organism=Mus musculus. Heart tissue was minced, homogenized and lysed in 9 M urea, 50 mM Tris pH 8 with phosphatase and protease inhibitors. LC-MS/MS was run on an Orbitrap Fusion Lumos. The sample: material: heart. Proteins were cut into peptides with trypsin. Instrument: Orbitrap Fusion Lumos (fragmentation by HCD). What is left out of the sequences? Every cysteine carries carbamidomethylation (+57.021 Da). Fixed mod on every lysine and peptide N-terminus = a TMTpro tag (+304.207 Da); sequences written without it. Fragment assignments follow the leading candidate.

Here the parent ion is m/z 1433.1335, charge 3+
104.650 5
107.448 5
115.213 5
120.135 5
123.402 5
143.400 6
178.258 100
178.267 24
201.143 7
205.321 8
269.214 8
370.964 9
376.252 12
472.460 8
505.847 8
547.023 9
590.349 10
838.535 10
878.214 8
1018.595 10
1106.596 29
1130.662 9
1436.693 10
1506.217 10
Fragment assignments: y7 1106.596, b1 376.252, b3 590.349, b10++ 838.535
Leading candidate: AVDQSVLLLKPESELSPSWIYNLPGMQQNK
Confidence: 60%
Alternative assignments: none in contention